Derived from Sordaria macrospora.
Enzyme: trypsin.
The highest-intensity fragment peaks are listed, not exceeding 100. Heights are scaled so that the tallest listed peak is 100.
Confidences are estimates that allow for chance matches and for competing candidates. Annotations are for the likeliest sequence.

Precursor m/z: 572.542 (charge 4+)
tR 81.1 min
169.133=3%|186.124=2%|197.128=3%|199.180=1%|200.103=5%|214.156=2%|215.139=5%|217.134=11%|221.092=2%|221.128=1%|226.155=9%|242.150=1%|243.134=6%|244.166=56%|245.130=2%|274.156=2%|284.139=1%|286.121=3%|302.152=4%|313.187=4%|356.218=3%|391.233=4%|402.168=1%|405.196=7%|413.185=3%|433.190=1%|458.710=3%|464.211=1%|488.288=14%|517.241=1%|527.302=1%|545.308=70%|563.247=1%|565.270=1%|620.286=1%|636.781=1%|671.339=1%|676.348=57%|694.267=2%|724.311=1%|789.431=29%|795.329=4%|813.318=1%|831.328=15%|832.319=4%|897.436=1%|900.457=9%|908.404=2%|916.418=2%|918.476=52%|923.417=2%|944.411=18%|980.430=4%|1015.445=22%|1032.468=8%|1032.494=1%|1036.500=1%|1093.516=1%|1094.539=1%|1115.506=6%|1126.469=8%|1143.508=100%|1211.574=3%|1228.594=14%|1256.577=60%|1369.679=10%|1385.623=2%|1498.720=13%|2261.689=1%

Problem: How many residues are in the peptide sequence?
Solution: A total of 20 residues.

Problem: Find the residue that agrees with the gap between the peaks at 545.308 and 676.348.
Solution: With a residue mass of 131.040, methionine (M) matches the gap of 131.040.

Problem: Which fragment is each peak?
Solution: 244.17 is y2 | 391.23 is y3 | 488.29 is y4 | 545.31 is y5 | 676.35 is y6 | 789.43 is y7 | 918.48 is y8 | 221.09 is b2 | 464.21 is b4 | 694.27 is b6 | 831.33 is b7 | 944.41 is b8 | 1015.45 is b9 | 1143.51 is b10 | 1369.68 is b12 | 1498.72 is b13 | 226.16 is y2-H2O | 900.46 is y8-H2O | 813.32 is b7-H2O | 1126.47 is b10-NH3 | 563.25 is b10-H2O 2+ | 620.29 is b11-NH3 2+ | 916.42 is a8 | 1115.51 is a10 | 186.12 is int. GK | 200.10 is int. AQ | 214.16 is int. QI-CO | 215.14 is int. IE-CO | 242.15 is int. QI | 243.13 is int. IE | 245.13 is int. LM | 286.12 is int. MGP | 302.15 is int. LMG | 313.19 is int. IAQ | 356.22 is int. IIE | 433.19 is int. MGPF

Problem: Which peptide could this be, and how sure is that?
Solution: YGKDDDHIAQIIELMGPFPK, probability 0.99

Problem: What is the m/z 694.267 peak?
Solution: Ion b6 is the peak at m/z 694.267: the first 6 residues (YGKDDD), charge 1+.

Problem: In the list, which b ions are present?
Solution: b2, b4, b6, b7, b8, b9, b10, b12 and b13.

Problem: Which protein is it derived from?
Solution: non-specific serine/threonine protein kinase (SMACR_01589, A0A8S8ZWW1), residues 386 to 405.

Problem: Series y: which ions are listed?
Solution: y2, y3, y4, y5, y6, y7 and y8.